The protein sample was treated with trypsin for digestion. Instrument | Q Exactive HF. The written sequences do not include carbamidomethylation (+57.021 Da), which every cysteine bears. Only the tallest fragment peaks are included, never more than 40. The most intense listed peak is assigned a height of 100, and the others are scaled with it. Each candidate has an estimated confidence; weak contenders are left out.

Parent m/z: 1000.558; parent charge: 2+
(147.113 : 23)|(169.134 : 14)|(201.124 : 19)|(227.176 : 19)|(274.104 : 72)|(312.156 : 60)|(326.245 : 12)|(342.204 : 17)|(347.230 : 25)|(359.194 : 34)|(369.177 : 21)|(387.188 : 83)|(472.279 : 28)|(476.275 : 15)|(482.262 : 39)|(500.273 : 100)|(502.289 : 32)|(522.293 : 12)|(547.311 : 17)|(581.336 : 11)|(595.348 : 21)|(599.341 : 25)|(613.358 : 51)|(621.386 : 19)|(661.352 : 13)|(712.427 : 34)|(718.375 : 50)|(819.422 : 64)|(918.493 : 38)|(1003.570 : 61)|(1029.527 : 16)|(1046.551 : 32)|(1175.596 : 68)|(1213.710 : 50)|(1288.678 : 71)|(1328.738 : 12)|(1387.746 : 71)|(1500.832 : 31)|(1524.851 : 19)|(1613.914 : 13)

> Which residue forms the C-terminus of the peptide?
K, that is, lysine.

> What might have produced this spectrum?
1) SADILIVLEQVTGNAETVK (firm, 99%)

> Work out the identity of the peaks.
y1 (147.113), int. VT (201.124), int. IL (227.176), b3 (274.104), int. LIV (326.245), int. DIL (342.204), y3 (347.230), a4 (359.194), b4-H2O (369.177), b4 (387.188), a5 (472.279), y4 (476.275), b5-H2O (482.262), b5 (500.273), y5 (547.311), b6-H2O (595.348), b6 (613.358), y6 (661.352), b7 (712.427), y7 (718.375), y8 (819.422), y9 (918.493), y10-NH3 (1029.527), y10 (1046.551), y11 (1175.596), y12 (1288.678), y13 (1387.746), y14 (1500.832), y15 (1613.914)

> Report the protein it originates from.
Apolipophorins (Q9U943, Locusta migratoria), residues 3088 to 3106.